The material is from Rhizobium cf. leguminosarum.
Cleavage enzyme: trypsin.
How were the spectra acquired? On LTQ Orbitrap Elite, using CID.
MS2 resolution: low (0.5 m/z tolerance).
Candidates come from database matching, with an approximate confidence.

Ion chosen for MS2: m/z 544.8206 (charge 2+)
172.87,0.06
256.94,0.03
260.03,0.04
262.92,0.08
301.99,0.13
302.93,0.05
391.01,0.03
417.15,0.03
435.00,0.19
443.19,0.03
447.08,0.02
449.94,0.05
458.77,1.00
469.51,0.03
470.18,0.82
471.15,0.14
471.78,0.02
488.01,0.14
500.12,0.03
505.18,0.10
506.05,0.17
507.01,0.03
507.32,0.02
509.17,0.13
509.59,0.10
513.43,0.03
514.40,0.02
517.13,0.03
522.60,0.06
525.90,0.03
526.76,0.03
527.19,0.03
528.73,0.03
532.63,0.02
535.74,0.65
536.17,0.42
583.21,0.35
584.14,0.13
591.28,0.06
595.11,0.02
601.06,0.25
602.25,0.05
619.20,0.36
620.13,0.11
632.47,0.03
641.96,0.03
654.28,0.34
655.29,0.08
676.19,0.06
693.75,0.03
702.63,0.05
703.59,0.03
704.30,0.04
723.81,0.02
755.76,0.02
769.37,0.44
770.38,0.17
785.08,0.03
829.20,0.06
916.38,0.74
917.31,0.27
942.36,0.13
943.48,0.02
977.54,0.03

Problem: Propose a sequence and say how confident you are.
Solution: ATFDALPILK (99%)

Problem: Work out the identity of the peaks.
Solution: {"260.03": "y2", "470.18": "y4", "583.21": "y5", "654.28": "y6", "769.37": "y7", "916.38": "y8", "458.77": "y8++", "509.17": "y9++", "172.87": "b2", "435.00": "b4", "506.05": "b5", "619.20": "b6", "829.20": "b8", "942.36": "b9", "301.99": "b3-H2O", "417.15": "b4-H2O", "488.01": "b5-H2O", "601.06": "b6-H2O", "535.74": "prec-H2O++", "471.15": "y4 iso1", "507.01": "b5 iso1", "584.14": "y5 iso1", "602.25": "b6-H2O iso1", "620.13": "b6 iso1", "655.29": "y6 iso1", "770.38": "y7 iso1", "917.31": "y8 iso1", "943.48": "b9 iso1"}

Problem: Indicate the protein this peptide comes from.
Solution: Universal stress protein (A4U53_09510, A0A179B9C0, Rhizobium leguminosarum), residues 171 to 180 (not unique: other genes encoding it, 22).